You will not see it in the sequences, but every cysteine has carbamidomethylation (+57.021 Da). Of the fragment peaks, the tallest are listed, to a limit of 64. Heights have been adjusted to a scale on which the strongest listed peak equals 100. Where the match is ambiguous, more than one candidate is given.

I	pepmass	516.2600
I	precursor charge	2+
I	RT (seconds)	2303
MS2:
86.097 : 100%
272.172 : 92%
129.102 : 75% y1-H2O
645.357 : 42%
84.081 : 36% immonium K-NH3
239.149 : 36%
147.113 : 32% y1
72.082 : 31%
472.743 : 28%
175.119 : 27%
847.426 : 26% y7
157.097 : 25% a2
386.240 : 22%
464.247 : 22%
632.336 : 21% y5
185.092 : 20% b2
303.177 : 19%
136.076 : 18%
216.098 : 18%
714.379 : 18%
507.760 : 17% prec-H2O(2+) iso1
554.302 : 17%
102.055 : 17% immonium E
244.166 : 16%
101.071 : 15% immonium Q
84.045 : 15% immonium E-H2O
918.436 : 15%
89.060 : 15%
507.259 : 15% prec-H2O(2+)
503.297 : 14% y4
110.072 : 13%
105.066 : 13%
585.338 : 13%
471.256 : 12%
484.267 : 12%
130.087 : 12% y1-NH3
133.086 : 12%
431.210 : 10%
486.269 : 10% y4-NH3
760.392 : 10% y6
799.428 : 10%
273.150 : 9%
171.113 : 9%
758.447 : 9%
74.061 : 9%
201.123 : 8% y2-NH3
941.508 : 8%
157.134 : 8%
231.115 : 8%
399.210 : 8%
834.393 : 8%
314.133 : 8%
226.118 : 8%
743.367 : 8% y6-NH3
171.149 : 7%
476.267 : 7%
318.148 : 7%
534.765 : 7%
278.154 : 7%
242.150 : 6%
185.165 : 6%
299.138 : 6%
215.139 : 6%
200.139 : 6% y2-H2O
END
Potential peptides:
* [+42.0106]-AASQEREAK, 0.95
PTMs: acetylation on the N-terminus
Chemical formula: C41H70N14O17
Precursor mass error: +1.1 ppm
Bonds covered: 5 of 8
Protein's organism: Homo sapiens

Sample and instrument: The specimen is from Homo sapiens. Experimental condition: material: glioblastoma cell line cells. Fragmentation | HCD.